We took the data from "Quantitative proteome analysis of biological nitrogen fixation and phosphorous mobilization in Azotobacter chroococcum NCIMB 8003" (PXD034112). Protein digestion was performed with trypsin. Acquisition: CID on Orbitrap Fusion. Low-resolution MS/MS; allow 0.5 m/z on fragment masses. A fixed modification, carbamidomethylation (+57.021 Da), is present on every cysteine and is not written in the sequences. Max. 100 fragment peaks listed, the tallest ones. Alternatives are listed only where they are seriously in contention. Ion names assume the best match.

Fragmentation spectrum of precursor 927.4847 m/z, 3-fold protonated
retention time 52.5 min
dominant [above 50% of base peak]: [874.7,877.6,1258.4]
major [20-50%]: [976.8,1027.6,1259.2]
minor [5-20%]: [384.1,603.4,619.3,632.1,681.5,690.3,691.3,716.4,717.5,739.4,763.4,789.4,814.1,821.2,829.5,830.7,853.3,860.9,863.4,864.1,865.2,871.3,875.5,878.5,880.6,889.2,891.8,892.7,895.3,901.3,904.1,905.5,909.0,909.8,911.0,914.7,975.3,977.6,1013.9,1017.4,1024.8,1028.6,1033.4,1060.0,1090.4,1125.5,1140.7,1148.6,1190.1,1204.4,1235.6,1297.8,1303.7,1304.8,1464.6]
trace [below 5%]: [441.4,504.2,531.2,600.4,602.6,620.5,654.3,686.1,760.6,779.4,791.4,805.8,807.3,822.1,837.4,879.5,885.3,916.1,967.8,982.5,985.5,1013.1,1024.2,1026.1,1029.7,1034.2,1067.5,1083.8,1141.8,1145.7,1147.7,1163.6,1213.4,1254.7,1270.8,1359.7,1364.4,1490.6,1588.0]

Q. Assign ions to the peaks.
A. 531.2 = y4, 716.4 = y6 +NA, 829.5 = y7 +I, 1027.6 = y9 +VV, 1140.7 = y10 +I, 1013.1 = y18^2, 1258.4 = y22^2, 877.6 = b15^2, 976.8 = b17^2 +VV, 1033.4 = b18^2 +I, 1190.1 = b21^2 +NAE, 739.4 = b13^2 or b6-NH3, 1303.7 = y11 or b23^2, 1028.6 = y9 isotope, 1141.8 = y10 isotope

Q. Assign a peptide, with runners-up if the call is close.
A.
#1 HKPEYTPHVDTGDYIVVINAEQVR 0.99

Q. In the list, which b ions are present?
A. b15, b17, b18 and b21.

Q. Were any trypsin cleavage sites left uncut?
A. Missed sites: 0.